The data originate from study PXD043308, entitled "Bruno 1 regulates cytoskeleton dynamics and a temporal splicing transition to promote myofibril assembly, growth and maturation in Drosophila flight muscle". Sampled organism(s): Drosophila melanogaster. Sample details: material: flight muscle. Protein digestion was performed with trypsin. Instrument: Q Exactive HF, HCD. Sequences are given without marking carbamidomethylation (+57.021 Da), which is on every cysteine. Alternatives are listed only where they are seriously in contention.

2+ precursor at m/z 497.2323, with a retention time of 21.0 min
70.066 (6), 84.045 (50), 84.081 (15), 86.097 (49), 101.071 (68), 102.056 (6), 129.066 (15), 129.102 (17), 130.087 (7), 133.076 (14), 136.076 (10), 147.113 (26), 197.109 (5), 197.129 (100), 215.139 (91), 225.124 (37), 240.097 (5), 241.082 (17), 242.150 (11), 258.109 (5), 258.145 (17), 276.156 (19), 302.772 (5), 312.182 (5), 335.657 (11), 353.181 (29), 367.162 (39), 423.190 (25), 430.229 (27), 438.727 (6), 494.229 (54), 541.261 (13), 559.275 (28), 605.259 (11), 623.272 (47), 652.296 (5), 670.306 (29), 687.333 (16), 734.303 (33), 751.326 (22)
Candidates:
#1 ELQEAM(+15.99)EK (high)
Mass error: +1.6 ppm | Residues whose order the peaks leave open: E1-L2
Fragment ions:
70.066 6 unknown
84.045 50 Imm-E-H2O
84.081 15 Imm-K-NH3
86.097 49 Imm-L/I
101.071 68 Imm-Q
102.056 6 a1
129.066 15 unknown
129.102 17 y1-H2O
130.087 7 y1-NH3
133.076 14 unknown
136.076 10 unknown
147.113 26 y1
197.109 5 unknown
197.129 100 unknown
215.139 91 a2
225.124 37 b2-H2O
240.097 5 internal QE-H2O
241.082 17 unknown
242.150 11 internal LQ
258.109 5 internal QE
258.145 17 y2-H2O
276.156 19 y2
302.772 5 unknown
312.182 5 unknown
335.657 11 unknown
353.181 29 b3-H2O
367.162 39 y6-H2O^2+
423.190 25 y3
430.229 27 y4-CH4SO
438.727 6 unknown
494.229 54 y4
541.261 13 unknown
559.275 28 y5-CH4SO
605.259 11 y5-H2O
623.272 47 y5
652.296 5 unknown
670.306 29 unknown
687.333 16 y6-CH4SO
734.303 33 y6-NH3
751.326 22 y6